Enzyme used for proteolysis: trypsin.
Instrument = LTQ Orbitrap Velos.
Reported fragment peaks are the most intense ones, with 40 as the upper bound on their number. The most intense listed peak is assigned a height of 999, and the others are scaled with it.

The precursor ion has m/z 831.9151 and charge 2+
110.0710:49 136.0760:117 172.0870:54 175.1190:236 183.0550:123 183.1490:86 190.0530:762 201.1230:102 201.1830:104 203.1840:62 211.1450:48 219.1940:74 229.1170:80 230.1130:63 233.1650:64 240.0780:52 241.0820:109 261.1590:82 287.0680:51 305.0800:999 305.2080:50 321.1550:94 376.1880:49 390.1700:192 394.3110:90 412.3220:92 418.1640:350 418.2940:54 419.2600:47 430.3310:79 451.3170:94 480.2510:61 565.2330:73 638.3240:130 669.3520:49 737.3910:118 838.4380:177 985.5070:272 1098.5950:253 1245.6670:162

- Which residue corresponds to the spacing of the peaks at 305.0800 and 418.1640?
  They sit 113.0840 apart, and that matches leucine or isoleucine (L/I) (residue mass 113.0841).

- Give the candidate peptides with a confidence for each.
  #1 [+42.0106]-M[+15.9949]DLFLFTVSAAAYR	99%

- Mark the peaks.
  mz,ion
136.08,immonium Y
175.12,y1
190.05,b1
201.12,int. TV
229.12,int. DL
230.11,int. SAA
233.17,int. LF-CO
241.08,b2-CH4SO
261.16,int. LF
287.07,b2-H2O
305.08,b2
321.16,y2-NH3
376.19,int. DLF
390.17,a3
418.16,b3
480.25,y4
565.23,b4
638.32,y6
737.39,y7
838.44,y8
985.51,y9
1098.60,y10
1245.67,y11

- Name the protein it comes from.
  (d)CMP kinase (PHATRDRAFT_46077, B7FZZ2), residues 1 to 14.

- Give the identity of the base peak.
  You are looking at b2 at m/z 305.0800, which corresponds to the first 2 residues (MD), charge 1+.

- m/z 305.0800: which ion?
  Identity of m/z 305.0800: b2 - the first 2 residues (MD), charge 1+.

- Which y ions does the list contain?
  y1, y4, y6, y7, y8, y9, y10 and y11.